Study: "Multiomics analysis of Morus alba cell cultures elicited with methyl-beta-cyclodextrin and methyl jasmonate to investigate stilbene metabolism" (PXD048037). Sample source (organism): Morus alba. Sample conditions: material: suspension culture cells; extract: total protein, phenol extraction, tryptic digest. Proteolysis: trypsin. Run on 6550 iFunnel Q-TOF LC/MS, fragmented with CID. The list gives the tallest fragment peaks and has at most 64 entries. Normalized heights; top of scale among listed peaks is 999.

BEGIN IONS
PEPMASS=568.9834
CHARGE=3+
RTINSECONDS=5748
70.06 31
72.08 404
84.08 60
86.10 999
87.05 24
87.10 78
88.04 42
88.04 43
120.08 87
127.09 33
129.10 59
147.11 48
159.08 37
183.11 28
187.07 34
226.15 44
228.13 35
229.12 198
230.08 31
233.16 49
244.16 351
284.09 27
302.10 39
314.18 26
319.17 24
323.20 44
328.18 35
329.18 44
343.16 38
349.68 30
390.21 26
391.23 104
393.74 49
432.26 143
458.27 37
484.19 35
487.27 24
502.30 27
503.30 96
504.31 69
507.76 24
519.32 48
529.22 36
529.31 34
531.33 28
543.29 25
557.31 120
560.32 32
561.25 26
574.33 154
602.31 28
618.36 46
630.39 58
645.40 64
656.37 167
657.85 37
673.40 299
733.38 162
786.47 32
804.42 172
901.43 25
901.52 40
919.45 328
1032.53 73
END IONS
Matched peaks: 390.21 is y3; 503.30 is y4; 560.32 is y5; 673.40 is y6; 786.47 is y7; 393.74 is y7^2+; 919.45 is b7; 1032.53 is b8; 543.29 is y5-NH3; 656.37 is y6-NH3; 901.43 is b7-H2O; 507.76 is b8-H2O^2+; 329.18 is ISQ internal; 72.08 is Imm-V; 84.08 is Imm-K-NH3; 86.10 is Imm-L/I; 120.08 is Imm-F; 87.10 is Imm-L/I isotope
Likeliest peptide: C(cam)FVKNRNLIGISQR
Confidence: 0.90
Calculated mass: 1703.9253 Da
Intensity explained: 50%
Bonds covered: 5 of 13
Measured neutral mass: 1703.928 Da
Stretches of unproven order: C1-N7, S12-R14